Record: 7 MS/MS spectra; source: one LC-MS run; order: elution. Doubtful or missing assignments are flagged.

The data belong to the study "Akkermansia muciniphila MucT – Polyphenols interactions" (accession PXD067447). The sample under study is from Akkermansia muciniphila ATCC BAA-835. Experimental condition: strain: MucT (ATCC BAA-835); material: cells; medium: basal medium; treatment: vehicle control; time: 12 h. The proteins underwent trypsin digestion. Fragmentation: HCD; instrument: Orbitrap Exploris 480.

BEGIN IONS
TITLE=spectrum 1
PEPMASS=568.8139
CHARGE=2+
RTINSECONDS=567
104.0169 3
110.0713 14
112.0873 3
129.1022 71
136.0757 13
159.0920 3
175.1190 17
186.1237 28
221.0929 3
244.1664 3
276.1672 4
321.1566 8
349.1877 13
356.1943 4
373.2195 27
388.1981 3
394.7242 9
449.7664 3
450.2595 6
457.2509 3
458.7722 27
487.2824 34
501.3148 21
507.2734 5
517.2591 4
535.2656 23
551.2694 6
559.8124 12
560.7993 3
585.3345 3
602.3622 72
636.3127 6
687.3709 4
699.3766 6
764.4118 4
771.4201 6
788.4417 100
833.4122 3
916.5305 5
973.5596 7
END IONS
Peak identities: {"imm(R-NH3)": 112.0873, "imm(Y)": 136.0757, "imm(W)": 159.0920, "y1": 175.1190, "GK internal": 186.1237, "b2": 221.0929, "y2": 276.1672, "b3": 349.1877, "y3-NH3": 356.1943, "y3": 373.2195, "y6++": 394.7242, "y7-H2O++": 449.7664, "y7-NH3++": 450.2595, "y7++": 458.7722, "y8++": 487.2824, "y4": 501.3148, "a4": 507.2734, "b4-H2O": 517.2591, "b4": 535.2656, "p-H2O++": 559.8124, "y5-NH3": 585.3345, "y5": 602.3622, "b5": 636.3127, "b6": 764.4118, "y6-NH3": 771.4201, "y6": 788.4417, "y7": 916.5305, "y8": 973.5596}
Putative IDs:
1) YGKWTKPTR - 99%
Calculated monoisotopic mass: 1135.6138 Da | From protein: DNA topoisomerase (Amuc_0898, B2UQJ6) | Stretches of unproven order: none

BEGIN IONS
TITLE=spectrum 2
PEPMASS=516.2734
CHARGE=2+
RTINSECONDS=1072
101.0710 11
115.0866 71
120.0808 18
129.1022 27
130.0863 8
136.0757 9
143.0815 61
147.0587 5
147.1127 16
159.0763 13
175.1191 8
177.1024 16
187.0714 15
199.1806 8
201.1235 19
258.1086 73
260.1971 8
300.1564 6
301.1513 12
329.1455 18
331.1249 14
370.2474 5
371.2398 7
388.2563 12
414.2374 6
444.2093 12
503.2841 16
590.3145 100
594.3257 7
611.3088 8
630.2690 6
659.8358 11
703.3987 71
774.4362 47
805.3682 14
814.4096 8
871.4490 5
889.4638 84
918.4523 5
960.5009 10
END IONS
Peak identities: {"imm(Q)": 101.0710, "a2": 115.0866, "y1-H2O": 129.1022, "y1-NH3": 130.0863, "b2": 143.0815, "y1": 147.1127, "AD-CO internal": 159.0763, "AD internal": 187.0714, "LS internal": 201.1235, "b3": 258.1086, "y2": 260.1971, "DAL internal": 300.1564, "a4": 301.1513, "b4": 329.1455, "SDQ internal": 331.1249, "y3-H2O": 370.2474, "y3": 388.2563, "LSDQ internal": 444.2093, "y4": 503.2841, "y5": 590.3145, "y6": 703.3987, "y7": 774.4362, "y8-H2O": 871.4490, "y8": 889.4638, "y9": 960.5009}
Putative IDs:
1) AADALSDQLK - 99%
Calculated monoisotopic mass: 1030.5295 Da | From protein: Thioredoxin domain (Amuc_0147, B2ULU7) | Stretches of unproven order: none

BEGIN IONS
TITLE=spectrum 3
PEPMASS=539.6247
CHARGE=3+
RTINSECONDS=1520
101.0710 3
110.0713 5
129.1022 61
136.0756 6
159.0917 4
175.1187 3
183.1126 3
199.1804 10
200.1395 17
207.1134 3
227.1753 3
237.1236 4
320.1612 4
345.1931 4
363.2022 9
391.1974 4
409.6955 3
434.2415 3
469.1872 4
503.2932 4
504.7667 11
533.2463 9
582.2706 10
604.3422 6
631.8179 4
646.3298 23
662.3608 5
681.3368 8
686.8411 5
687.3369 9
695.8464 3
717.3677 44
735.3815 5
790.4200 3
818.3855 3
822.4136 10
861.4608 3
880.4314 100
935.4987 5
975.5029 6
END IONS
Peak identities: {"imm(Q)": 101.0710, "y1-H2O": 129.1022, "imm(W)": 159.0917, "a2": 199.1804, "b2": 227.1753, "y10++": 631.8179, "y5": 662.3608, "y11-H2O++": 686.8411, "y11-NH3++": 687.3369, "y11++": 695.8464, "y6": 790.4200, "y7": 861.4608, "y8": 975.5029}
Putative IDs:
1) ILQTWNAQSWNKK - 90%
Calculated monoisotopic mass: 1615.8471 Da | From protein: Alpha-2-macroglobulin domain protein (Amuc_1565, B2ULJ9) | Stretches of unproven order: T4-W5, S9-K13
Looks chimeric with: HMEAIVLSMTAKER (3+, m/z 539.28): y1 175.1187, b4 469.1872, y4 503.2932, b5 582.2706, y5 604.3422, b6 681.3368, y6 735.3815, y7 822.4136, y8 935.4987

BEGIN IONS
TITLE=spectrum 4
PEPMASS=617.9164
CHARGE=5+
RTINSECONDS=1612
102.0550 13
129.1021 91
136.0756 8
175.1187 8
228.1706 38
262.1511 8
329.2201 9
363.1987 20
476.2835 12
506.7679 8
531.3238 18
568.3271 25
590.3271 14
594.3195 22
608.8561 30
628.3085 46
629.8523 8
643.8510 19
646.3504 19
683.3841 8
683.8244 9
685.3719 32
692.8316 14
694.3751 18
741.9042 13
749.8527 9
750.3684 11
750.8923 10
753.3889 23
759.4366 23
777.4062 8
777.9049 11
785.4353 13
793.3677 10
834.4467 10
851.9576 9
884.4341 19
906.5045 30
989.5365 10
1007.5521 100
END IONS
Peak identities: {"imm(E)": 102.0550, "imm(Y)": 136.0756, "y1": 175.1187, "y2": 262.1511, "y3": 363.1987, "y4": 476.2835, "y8++": 506.7679, "y5": 590.3271, "b12++": 594.3195, "y11++": 628.3085, "b13++": 643.8510, "b7": 683.3841, "y12-H2O++": 683.8244, "b14-H2O++": 685.3719, "y12++": 692.8316, "b14++": 694.3751, "y13++": 749.8527, "y20+++": 750.3684, "y6": 753.3889, "b16-H2O++": 785.4353, "y14++": 793.3677, "y7": 884.4341}
Putative IDs:
1) AGVDLARPGHVNVTLSNEGADKMYNLTSR - 99%
Calculated monoisotopic mass: 3084.5411 Da | From protein: Multifunctional fusion protein (secD, B2UL50) | Stretches of unproven order: A1-R7, P8-G9, H10-N12, G19-D21
Looks chimeric with: VKTFLDGVTVR (2+, m/z 617.86): b2 228.1706, b3 329.2201, y5 531.3238, y6 646.3504, y7 759.4366, y8 906.5045, y9 1007.5521

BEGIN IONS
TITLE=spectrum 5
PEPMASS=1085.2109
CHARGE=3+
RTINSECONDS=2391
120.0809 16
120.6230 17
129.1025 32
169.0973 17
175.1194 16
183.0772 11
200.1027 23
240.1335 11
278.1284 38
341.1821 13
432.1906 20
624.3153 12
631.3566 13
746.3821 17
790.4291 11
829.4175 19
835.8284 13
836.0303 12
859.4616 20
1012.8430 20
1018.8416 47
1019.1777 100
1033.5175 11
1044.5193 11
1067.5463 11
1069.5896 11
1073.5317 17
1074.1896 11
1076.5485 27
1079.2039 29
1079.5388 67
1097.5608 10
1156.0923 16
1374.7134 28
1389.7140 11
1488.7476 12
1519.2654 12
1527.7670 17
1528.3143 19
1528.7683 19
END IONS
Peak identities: {"y1": 175.1194, "b2-NH3": 183.0772, "b2": 200.1027, "y2": 278.1284, "y10++": 624.3153, "y6": 790.4291, "y26+++": 1018.8416, "y26+++ 13C": 1019.1777, "y9-H2O": 1073.5317, "p-H2O+++": 1079.2039, "p-NH3+++": 1079.5388, "b26++": 1488.7476, "y26-NH3++": 1519.2654, "y26++": 1527.7670}
Putative IDs:
1) AQPVTMGHHLLAYVEMLDRDADRLKDCR - 60%
2) none of these - 40%

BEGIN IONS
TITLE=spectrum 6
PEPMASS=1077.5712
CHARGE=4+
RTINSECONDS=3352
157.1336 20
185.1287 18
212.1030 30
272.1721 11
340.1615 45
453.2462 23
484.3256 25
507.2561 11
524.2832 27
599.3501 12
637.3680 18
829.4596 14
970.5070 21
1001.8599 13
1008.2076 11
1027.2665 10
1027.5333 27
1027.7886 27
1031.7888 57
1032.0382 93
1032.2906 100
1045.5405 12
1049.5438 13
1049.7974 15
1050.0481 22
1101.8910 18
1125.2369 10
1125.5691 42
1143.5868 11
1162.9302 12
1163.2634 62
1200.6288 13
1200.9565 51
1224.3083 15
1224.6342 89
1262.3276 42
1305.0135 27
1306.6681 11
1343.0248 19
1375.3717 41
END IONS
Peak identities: {"a2": 157.1336, "b2": 185.1287, "y2": 272.1721, "PNQ internal": 340.1615, "PNQL internal": 453.2462, "y4": 484.3256, "b5-NH3": 507.2561, "b5": 524.2832, "y5": 599.3501, "b6": 637.3680, "y7": 829.4596, "y9-H2O": 1027.5333, "y9": 1045.5405, "y30+++": 1125.2369, "y31+++": 1162.9302, "y32+++": 1200.6288, "y32+++ 13C": 1200.9565, "y33+++": 1224.3083}
Putative IDs:
1) IAPNQLAIIASGRMTNEELYMVRHLAAQIGTDMVDIVPR - 90%
Calculated monoisotopic mass: 4306.2388 Da | From protein: Ferredoxin (Amuc_1611, B2ULY7) | Stretches of unproven order: I1-A2, P3-Q5, A10-G30, T31-D32, M33-V34, I36-V37, P38-R39

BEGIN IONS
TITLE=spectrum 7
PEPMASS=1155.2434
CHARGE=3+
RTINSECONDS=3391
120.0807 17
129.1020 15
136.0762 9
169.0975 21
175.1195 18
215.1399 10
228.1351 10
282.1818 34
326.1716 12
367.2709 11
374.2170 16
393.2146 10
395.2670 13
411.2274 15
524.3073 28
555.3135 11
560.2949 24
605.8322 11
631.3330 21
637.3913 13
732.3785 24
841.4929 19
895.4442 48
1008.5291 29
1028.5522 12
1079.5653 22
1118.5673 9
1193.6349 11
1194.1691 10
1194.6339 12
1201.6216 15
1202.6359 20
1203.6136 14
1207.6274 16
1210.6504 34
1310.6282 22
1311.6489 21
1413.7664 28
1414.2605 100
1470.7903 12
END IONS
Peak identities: {"imm(Y)": 136.0762, "y1": 175.1195, "b2": 228.1351, "PLD internal": 326.1716, "y3": 374.2170, "b5": 555.3135, "y4": 560.2949, "y5": 631.3330, "y6": 732.3785, "y7": 895.4442, "y8": 1008.5291, "y9": 1079.5653, "y10": 1207.6274, "y11": 1310.6282}
Putative IDs:
1) QVVDLLTTASSNPLDGGVSDALCQAIYTAWQAR - 90%
Calculated monoisotopic mass: 3462.7089 Da | From protein: Tetratricopeptide repeat protein (Amuc_0965, B2UQR2) | Stretches of unproven order: Q1-V2, V3-L5, L6-L22, Q31-A32